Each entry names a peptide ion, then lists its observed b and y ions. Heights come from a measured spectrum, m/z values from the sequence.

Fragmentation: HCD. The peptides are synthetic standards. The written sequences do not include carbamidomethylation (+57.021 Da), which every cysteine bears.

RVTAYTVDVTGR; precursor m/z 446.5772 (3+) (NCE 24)
175.119;2 y1 | 216.632;1 y4++ | 232.140;5 y2 | 274.145;1 y5++ | 296.166;1 b5++
323.680;7 y6++ | 333.188;26 y3 | 346.690;7 b6++ | 357.224;2 b3 | 428.262;17 b4
432.257;27 y4 | 453.738;1 b8++ | 547.283;100 y5 | 553.796;1 b10++ | 591.325;35 b5
646.352;21 y6 | 692.373;47 b6 | 747.400;7 y7 | 791.441;7 b7 | 906.468;11 b8

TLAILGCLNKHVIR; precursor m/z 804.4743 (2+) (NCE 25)
175.119;54 y1 | 215.139;21 b2 | 286.176;81 b3 | 288.203;20 y2 | 387.271;17 y3
399.260;40 b4 | 512.344;13 b5 | 524.330;29 y4 | 548.806;22 y9++ | 605.348;31 y10++
661.890;39 y11++ | 697.408;60 y12++ | 879.552;19 y7 | 1039.583;20 y8 | 1096.604;100 y9
1209.688;55 y10 | 1393.810;16 y12 | 1433.830;17 b13

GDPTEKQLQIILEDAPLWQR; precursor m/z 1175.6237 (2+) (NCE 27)
303.178;3 y2 | 489.257;4 y3 | 500.199;5 b5 | 699.394;11 y5 | 756.352;10 b7
770.431;24 y6 | 869.436;7 b8 | 885.458;10 y7 | 926.028;10 y15++ | 997.495;6 b9
1014.500;9 y8 | 1089.599;100 y18++ | 1110.579;11 b10 | 1127.584;19 y9 | 1223.663;9 b11
1240.668;17 y10 | 1336.747;6 b12 | 1353.753;10 y11 | 1465.790;7 b13 | 1481.811;12 y12
1594.895;9 y13 | 1722.954;7 y14

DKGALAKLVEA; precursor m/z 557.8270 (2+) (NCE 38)
219.098;52 y2 | 244.129;100 b2 | 301.151;36 b3 | 318.166;20 y3 | 342.706;4 b7++
372.188;52 b4 | 372.237;2 y7++ | 399.248;30 b8++ | 431.250;10 y4 | 448.782;13 b9++
485.272;52 b5 | 500.314;22 y10++ | 513.303;6 b10++ | 556.309;81 b6 | 559.345;57 y5
630.382;40 y6 | 684.404;55 b7 | 743.466;22 y7 | 797.488;50 b8 | 814.503;11 y8
871.525;44 y9 | 896.556;32 b9 | 1025.599;3 b10

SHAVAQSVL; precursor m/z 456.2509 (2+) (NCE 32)
132.102;56 y1 | 225.098;46 b2 | 231.170;16 y2 | 233.624;2 b5++ | 296.135;89 b3
297.653;11 b6++ | 341.169;7 b7++ | 395.204;91 b4 | 466.241;100 b5 | 594.299;63 b6
681.331;79 b7 | 780.400;6 b8

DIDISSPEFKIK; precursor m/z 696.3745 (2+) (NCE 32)
147.113;6 y1 | 229.118;50 b2 | 260.197;6 y2 | 344.145;100 b3 | 381.231;4 y6++
388.292;9 y3 | 424.747;3 y7++ | 457.229;7 b4 | 468.263;4 y8++ | 524.805;4 y9++
535.360;12 y4 | 544.261;3 b5 | 582.319;10 y10++ | 631.293;1 b6 | 638.861;2 y11++
664.403;2 y5 | 761.456;37 y6 | 848.488;28 y7 | 935.520;83 y8 | 1004.457;1 b9
1048.604;18 y9 | 1163.631;35 y10 | 1245.636;2 b11

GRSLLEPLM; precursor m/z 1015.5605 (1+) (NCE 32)
263.142;9 y2 | 301.162;9 b3 | 360.195;34 y3 | 414.246;7 b4 | 489.238;6 y4
527.330;13 b5 | 656.373;100 b6 | 866.509;11 b8

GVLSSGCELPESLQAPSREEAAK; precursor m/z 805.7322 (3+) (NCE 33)
147.113;12 y1 | 157.097;24 b2 | 218.150;8 y2 | 270.181;21 b3 | 289.187;10 y3
357.213;7 b4 | 418.230;4 y4 | 444.233;5 y8++ | 444.245;5 b5 | 479.751;4 y9++
543.781;3 y10++ | 643.839;7 y12++ | 708.360;4 y13++ | 756.886;100 y14++ | 813.428;35 y15++
877.950;15 y16++ | 887.458;32 y8 | 957.965;12 y17++ | 958.495;35 y9 | 986.476;26 y18++
1029.992;26 y19++ | 1073.508;36 y20++ | 1086.554;11 y10 | 1130.050;8 y21++ | 1199.638;5 y11
1286.670;9 y12 | 1512.765;38 y14 | 1625.849;4 y15

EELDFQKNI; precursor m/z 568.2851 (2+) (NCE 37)
132.102;26 y1 | 246.145;26 y2 | 259.092;100 b2 | 325.187;2 y5++ | 374.240;79 y3
487.203;13 b4 | 634.272;45 b5 | 649.367;14 y5 | 762.330;2 b6 | 764.394;18 y6
877.478;6 y7 | 1004.468;3 b8

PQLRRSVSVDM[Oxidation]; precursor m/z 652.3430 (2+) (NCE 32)
166.053;9 y1 | 226.119;4 b2 | 281.080;6 y2 | 326.206;1 b5++ | 369.722;1 b6++
462.772;3 b8++ | 495.304;2 b4 | 512.307;3 b9++ | 569.820;100 b10++ | 1138.633;1 b10

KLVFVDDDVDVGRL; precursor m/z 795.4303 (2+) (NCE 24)
132.102;1 y1 | 242.186;31 b2 | 288.203;3 y2 | 341.255;69 b3 | 345.224;20 y3
444.293;84 y4 | 488.323;37 b4 | 559.320;15 y5 | 587.392;50 b5 | 625.307;6 y11++
658.388;33 y6 | 674.841;6 y12++ | 702.419;30 b6 | 729.883;30 b13++ | 731.383;11 y13++
773.415;31 y7 | 817.445;19 b7 | 888.442;33 y8 | 932.472;19 b8 | 1003.469;77 y9
1031.541;8 b9 | 1102.537;57 y10 | 1146.568;44 b10 | 1245.636;9 b11 | 1249.606;100 y11
1348.674;76 y12 | 1461.758;28 y13

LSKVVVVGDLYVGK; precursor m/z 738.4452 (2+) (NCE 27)
147.113;8 y1 | 201.123;4 b2 | 204.134;21 y2 | 303.203;13 y3 | 329.218;27 b3
428.287;69 b4 | 466.266;10 y4 | 527.355;39 b5 | 579.350;10 y5 | 626.424;28 b6
638.387;35 y12++ | 681.903;5 y13++ | 694.377;3 y6 | 725.492;21 b7 | 751.398;54 y7
850.467;54 y8 | 949.535;76 y9 | 1010.624;3 b10 | 1048.604;100 y10 | 1147.672;41 y11
1173.688;4 b11 | 1272.756;4 b12

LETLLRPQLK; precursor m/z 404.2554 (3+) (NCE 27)
147.113;12 y1 | 243.134;17 b2 | 260.197;6 y2 | 321.208;1 y5++ | 344.182;2 b3
377.750;6 y6++ | 388.255;1 y3 | 434.292;13 y7++ | 484.816;100 y8++ | 485.308;59 y4
549.338;66 y9++ | 641.409;7 y5 | 726.451;1 b6 | 754.493;20 y6 | 823.504;3 b7
867.577;6 y7 | 951.562;4 b8 | 968.625;1 y8

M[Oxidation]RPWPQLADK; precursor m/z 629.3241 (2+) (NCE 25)
147.113;100 y1 | 262.140;100 y2 | 304.144;47 b2 | 333.177;74 y3 | 406.697;33 b6++
446.261;46 y4 | 463.239;46 b7++ | 477.756;5 y8++ | 498.758;25 b8++ | 556.271;9 b9++
574.320;6 y5 | 587.276;91 b4 | 671.372;76 y6 | 684.329;5 b5 | 812.387;63 b6
925.471;54 b7 | 954.504;66 y8 | 996.508;80 b8 | 1111.535;94 b9